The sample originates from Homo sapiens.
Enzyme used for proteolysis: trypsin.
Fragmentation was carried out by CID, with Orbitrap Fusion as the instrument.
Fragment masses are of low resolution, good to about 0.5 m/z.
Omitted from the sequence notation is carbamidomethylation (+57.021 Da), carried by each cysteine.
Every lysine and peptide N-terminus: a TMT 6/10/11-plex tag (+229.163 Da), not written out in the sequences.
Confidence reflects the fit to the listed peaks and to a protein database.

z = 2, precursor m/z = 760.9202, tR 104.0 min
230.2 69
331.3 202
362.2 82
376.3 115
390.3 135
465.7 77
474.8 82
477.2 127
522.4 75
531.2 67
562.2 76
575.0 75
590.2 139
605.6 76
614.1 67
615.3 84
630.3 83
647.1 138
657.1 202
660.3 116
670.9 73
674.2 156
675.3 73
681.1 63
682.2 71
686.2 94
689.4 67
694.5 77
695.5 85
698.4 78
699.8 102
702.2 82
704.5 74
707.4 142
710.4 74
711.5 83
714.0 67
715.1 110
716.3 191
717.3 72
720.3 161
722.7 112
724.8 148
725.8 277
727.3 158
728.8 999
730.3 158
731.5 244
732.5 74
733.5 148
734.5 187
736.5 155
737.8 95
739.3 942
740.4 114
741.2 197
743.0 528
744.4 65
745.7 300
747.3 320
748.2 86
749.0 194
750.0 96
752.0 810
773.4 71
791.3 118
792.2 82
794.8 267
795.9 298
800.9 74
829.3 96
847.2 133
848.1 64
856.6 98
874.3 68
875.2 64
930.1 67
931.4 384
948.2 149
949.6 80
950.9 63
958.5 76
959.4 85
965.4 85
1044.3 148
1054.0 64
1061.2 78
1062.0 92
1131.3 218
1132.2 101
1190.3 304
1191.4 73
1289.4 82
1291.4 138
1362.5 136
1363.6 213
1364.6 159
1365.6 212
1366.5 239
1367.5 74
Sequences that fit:
1. CSLGTVTLEVGR - 0.99
Molecular formula: C61[13C]4H114N17[15N]O21S
Monoisotopic mass: 1519.8231 Da
Protein match: Multiple PDZ domain protein (MPDZ, O75970)
Organism: Homo sapiens
Observed mass: 1519.826 Da
Stretches of unproven order: G11-R12
Peak labels: 331.3 [y3+]; 390.3 [b1+]; 477.2 [b2+]; 562.2 [a3+]; 590.2 [b3+]; 647.1 [b4+]; 657.1 [y6-NH3+]; 674.2 [y6+]; 675.3 [y6+ 13C]; 720.3 [a5+]; 730.3 [b5-H2O+]; 752.0 [precursor-H2O++]; 773.4 [y7+]; 829.3 [b6-H2O+]; 847.2 [b6+]; 848.1 [b6+ 13C]; 874.3 [y8+]; 931.4 [y9+]; 948.2 [b7+]; 1044.3 [y10+]; 1061.2 [b8+]; 1131.3 [y11+]; 1132.2 [y11+ 13C]; 1190.3 [b9+]; 1191.4 [b9+ 13C]; 1289.4 [b10+]